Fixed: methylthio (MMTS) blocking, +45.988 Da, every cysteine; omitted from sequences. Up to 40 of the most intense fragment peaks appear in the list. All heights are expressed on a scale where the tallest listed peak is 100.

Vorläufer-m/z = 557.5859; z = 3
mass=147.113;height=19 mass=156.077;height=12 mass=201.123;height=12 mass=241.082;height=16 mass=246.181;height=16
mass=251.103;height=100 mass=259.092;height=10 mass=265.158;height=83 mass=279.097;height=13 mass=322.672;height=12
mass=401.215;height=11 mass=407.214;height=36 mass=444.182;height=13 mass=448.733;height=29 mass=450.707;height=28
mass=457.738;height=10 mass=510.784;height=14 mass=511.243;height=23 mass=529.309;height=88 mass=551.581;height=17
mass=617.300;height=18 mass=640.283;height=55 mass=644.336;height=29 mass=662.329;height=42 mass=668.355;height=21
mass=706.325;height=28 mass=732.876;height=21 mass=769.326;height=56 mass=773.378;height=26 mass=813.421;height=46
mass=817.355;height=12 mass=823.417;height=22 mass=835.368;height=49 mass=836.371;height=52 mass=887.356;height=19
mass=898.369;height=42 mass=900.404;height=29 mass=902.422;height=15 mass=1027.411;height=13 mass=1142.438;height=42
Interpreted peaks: 147.113: y1+ | 529.309: y4+ | 265.158: y4++ | 644.336: y5+ | 322.672: y5++ | 773.378: y6+ | 902.422: y7+ | 511.243: b4+ | 640.283: b5+ | 769.326: b6+ | 898.369: b7+ | 1027.411: b8+ | 1142.438: b9+ | 551.581: precursor-H2O+++ | 241.082: EE-H2O internal | 259.092: EE internal
Candidates:
1. (pyro)-QRGWEEEEDPERK, 0.99
Mods: cyclisation to pyroglutamate on the N-terminus
Molecular formula: C70H103N21O27
Monoisotopic mass: 1669.7332 Da
Precursor error: +1.6 ppm
Matched intensity: 46%
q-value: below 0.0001
Protein match: U4/U6.U5 tri-snRNP-associated protein 1 (Sart1, Q9Z315)
Protein positions: 542-554
Taxon: Mus musculus
Order not fixed by the main ion series: Q1-W4, P10-R12

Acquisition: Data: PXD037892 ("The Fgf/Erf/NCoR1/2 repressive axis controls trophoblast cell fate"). Taxon: Mus musculus. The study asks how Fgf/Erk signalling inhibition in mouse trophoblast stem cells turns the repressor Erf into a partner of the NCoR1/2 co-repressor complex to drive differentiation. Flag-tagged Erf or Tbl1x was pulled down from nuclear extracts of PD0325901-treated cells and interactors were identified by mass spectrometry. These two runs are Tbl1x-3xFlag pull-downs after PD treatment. The protease here was trypsin. Dissociation method: HCD.